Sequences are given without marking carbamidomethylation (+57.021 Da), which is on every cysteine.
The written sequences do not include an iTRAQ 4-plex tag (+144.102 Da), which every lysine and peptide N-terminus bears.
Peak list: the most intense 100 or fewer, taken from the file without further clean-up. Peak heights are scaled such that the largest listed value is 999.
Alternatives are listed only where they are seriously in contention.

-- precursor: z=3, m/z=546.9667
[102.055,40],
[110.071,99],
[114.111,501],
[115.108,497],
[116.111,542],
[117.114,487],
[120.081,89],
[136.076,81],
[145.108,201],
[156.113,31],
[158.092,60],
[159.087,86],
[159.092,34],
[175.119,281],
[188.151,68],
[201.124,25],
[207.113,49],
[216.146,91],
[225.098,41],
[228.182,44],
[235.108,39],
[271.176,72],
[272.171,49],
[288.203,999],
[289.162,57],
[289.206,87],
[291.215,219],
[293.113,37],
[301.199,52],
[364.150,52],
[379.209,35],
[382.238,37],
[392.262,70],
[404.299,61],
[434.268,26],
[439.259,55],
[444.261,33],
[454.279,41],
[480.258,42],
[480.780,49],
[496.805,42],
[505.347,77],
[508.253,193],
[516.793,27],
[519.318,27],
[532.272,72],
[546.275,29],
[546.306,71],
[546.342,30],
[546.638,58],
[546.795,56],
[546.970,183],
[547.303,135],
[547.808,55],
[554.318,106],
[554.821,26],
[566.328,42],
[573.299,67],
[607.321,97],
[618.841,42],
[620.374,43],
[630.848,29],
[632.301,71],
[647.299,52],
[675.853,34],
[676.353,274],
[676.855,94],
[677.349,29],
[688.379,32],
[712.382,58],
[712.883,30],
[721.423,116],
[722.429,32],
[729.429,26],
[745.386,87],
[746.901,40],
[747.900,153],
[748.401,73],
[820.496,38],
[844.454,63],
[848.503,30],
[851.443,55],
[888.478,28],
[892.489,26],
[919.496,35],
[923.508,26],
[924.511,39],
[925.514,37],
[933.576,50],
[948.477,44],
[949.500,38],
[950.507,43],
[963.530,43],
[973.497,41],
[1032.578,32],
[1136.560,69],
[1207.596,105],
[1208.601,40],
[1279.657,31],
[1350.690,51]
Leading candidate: AYEVLKDEDLR (prob. 0.99)
Modifications: only the fixed ones | Molecular formula: C67[13C]6H119N17[15N]2O23 | Theoretical neutral mass: 1637.8868 Da | Precursor error: -5.2 ppm | Explained intensity: 63% | Bonds covered: 10 of 10 | Residues the ladder does not order: none
Explained peaks: 102.055: imm(E), 114.111: reporter, 115.108: reporter, 116.111: reporter, 117.114: reporter, 136.076: imm(Y), 145.108: intact tag, 158.092: y1-NH3, 175.119: y1, 188.151: a1, 216.146: b1, 271.176: y2-NH3, 288.203: y2, 289.206: y2 M+1, 293.113: int(YE), 379.209: b2, 480.258: a3, 496.805: b6++, 508.253: b3, 516.793: y7++, 532.272: y4, 546.970: precursor+++, 547.303: precursor+++ M+1, 554.318: b7++, 554.821: b7++ M+1, 566.328: y8++, 607.321: b4, 618.841: b8++, 630.848: y9++, 632.301: int(KDED), 647.299: y5, 676.353: b9++, 676.855: b9++ M+1, 712.382: y10++, 712.883: y10++ M+1, 919.496: y6, 1032.578: y7

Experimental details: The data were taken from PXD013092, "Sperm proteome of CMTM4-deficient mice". The sample is from Mus musculus. The sample: material: sperm; itraq mix: Cmtm4 knockout and wild type. Proteins were proteolysed with trypsin. Instrument for these spectra: Q Exactive.